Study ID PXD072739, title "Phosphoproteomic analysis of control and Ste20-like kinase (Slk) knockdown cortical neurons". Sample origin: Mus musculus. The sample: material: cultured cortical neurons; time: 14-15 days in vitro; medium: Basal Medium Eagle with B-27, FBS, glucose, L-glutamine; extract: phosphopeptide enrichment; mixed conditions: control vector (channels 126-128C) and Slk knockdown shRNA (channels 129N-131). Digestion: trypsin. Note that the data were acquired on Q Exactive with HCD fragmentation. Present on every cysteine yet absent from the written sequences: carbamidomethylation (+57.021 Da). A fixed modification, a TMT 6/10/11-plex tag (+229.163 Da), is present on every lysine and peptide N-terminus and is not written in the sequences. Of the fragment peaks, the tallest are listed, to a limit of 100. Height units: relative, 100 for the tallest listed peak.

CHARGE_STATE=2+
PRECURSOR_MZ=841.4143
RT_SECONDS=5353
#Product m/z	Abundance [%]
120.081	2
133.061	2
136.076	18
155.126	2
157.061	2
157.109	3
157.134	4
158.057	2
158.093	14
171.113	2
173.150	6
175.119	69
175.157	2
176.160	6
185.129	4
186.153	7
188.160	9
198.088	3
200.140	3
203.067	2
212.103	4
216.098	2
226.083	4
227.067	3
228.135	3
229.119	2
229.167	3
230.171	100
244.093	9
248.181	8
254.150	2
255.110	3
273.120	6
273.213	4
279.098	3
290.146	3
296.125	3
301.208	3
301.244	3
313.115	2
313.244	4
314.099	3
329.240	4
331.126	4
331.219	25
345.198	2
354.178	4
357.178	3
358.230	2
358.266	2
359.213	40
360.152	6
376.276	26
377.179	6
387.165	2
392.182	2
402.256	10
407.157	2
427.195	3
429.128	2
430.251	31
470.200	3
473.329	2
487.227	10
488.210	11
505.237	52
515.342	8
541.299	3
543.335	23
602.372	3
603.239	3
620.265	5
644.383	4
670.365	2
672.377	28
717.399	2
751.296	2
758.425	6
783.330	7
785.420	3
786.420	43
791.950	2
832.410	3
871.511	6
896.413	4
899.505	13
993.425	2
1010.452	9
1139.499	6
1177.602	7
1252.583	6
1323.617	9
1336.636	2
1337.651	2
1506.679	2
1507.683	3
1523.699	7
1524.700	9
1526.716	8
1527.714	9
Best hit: EALQ[Deamidated]NIYDQSDR
P(correct): 99%
Elemental formula: C68[13C]4H113N18[15N]O27; Monoisotopic mass: 1680.8158 Da; Intensity explained: 76%; Cleavages seen: 11 of 11; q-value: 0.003; Residues the ladder does not order: none
Ion assignments:
imm. Y	136.076
y(1)-H2O+	157.109
internal AL-CO	157.134
y(1)-NH3+	158.093
y(1)+	175.119
internal AL	185.129
internal QS-H2O	198.088
internal NI-CO	200.140
internal SD	203.067
internal QS	216.098
internal NI	228.135
whole tag	230.171
internal Q[Deamidated]N	244.093
y(2)-NH3+	273.120
internal YD	279.098
y(2)+	290.146
internal DQS-H2O	313.115
internal DQS	331.126
a(1)+	331.219
internal LQ[Deamidated]N	357.178
b(1)+	359.213
y(3)-NH3+	360.152
y(3)+	377.179
internal IYD	392.182
a(2)+	402.256
internal YDQ	407.157
b(2)+	430.251
y(4)-H2O+	487.227
y(4)-NH3+	488.210
y(4)+	505.237
a(3)+	515.342
b(3)+	543.335
y(5)-NH3+	603.239
y(5)+	620.265
a(4)+	644.383
b(4)+	672.377
a(5)+	758.425
y(6)+	783.330
b(5)+	786.420
precursor-H2O++	832.410
a(6)+	871.511
y(7)+	896.413
b(6)+	899.505
y(8)-NH3+	993.425
y(8)+	1010.452
y(9)+	1139.499
b(8)+	1177.602
y(10)+	1252.583
y(11)+	1323.617